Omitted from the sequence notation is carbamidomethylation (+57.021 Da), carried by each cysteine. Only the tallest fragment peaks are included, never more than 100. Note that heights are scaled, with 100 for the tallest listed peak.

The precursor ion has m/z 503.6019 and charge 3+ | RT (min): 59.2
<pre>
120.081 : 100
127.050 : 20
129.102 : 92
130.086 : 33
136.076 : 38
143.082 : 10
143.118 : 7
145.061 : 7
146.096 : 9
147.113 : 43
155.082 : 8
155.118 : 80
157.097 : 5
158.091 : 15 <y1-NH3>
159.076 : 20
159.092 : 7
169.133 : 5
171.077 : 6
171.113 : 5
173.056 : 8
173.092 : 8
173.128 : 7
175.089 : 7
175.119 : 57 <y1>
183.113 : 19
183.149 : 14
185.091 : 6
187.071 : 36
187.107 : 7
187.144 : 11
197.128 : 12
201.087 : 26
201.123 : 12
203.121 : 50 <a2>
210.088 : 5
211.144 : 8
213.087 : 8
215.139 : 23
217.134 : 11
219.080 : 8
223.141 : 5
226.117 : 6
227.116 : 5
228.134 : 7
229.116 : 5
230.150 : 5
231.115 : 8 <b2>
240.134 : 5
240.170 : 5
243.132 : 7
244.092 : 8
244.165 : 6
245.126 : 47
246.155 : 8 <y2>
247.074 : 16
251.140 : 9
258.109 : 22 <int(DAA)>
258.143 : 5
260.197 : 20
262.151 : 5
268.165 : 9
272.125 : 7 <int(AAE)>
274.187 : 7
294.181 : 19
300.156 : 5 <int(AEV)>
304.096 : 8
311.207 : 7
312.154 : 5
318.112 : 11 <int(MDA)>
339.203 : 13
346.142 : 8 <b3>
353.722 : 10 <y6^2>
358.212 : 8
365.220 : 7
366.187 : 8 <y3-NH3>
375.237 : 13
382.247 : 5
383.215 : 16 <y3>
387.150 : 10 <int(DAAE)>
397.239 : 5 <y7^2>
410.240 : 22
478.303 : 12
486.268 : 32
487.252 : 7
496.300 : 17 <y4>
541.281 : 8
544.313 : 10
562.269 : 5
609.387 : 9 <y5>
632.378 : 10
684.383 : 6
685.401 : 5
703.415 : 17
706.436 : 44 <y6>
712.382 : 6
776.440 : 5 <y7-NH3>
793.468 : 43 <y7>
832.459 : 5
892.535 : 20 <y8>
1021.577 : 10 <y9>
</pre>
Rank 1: VMDAAEVSPLLHAR
Certainty: 99%
Other contenders: none found
Modified residues: none
Chemical formula: C65H109N19O20S
Theoretical neutral mass: 1507.7817 Da
Error: +1.4 ppm
Explained intensity: 25%
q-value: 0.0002
Protein match: tRNA pseudouridine synthase A (truA, Q73KE3)
Residues: 101-114
Precursor neutral mass: 1507.784 Da
Residues whose order the peaks leave open: V1-M2

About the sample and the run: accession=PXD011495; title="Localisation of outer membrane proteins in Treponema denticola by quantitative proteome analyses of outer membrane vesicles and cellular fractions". The sample was obtained from Treponema denticola ATCC 35405. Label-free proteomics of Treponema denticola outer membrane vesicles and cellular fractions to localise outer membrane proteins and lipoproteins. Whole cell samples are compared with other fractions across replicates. Experimental condition: strain: ATCC 35405. The proteins underwent trypsin digestion. The measurements were made on Q Exactive.